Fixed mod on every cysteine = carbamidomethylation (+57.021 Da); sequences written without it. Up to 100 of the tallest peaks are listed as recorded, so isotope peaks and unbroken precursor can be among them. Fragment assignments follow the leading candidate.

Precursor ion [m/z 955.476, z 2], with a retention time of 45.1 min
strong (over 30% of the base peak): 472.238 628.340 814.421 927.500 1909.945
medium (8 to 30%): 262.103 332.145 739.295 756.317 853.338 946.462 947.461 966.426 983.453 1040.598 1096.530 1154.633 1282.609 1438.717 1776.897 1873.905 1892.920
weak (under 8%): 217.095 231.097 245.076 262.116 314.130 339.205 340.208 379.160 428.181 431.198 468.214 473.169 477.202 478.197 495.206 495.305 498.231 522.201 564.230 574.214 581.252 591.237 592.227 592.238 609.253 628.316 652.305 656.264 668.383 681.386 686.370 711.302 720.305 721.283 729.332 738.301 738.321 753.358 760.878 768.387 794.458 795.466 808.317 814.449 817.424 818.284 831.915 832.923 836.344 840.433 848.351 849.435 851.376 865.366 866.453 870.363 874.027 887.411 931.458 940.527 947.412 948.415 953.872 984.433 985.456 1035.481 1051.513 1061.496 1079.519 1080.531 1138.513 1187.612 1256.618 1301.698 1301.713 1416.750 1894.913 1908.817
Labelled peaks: 262.10 is y2 +QD | 472.24 is y4 +PI | 628.34 is y5 +R | 814.42 is y6 +W | 927.50 is y7 +L | 1040.60 is y8 +L | 1154.63 is y9 +N | 1301.70 is y10 +F | 840.43 is y13++ +TYN | 231.10 is b2 +TE | 332.15 is b3 +T | 495.21 is b4 +Y | 609.25 is b5 +N | 756.32 is b6 +F | 870.36 is b7 +N | 983.45 is b8 +L | 1096.53 is b9 +L | 1282.61 is b10 +W | 1438.72 is b11 +R | 768.39 is b12++ +P | 1776.90 is b14 +IQ | 245.08 is y2-NH3 | 831.92 is y13-NH3++ | 314.13 is b3-H2O | 477.20 is b4-H2O | 591.24 is b5-H2O | 592.23 is b5-NH3 | 738.30 is b6-H2O | 739.30 is b6-NH3 | 853.34 is b7-NH3 | 966.43 is b8-NH3 | 1079.52 is b9-NH3 | 581.25 is a5 | 946.46 is p-H2O++ | 1909.95 is p | 339.21 is int(PIQ) | 379.16 is int(TYN) | 495.31 is int(RPIQ) | 1080.53 is b9-NH3 isotope
Top candidate: TETYNFNLLWRPIQD
Reliability: 99%
Modifications: none | Chemical formula: C88H128N22O26 | Theoretical neutral mass: 1908.9370 Da | Intensity explained: 72% | Bond coverage: 13 of 14 | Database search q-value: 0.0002 | Protein: TonB-dependent outer membrane receptor ChvT (chvT, A0A0H3CCA6) | Taxon: Caulobacter vibrioides

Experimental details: The sample analysed here came from Caulobacter vibrioides NA1000. Sample conditions: strain: NA1000; material: whole cells. Enzyme: trypsin. Acquisition instrument: timsTOF Pro.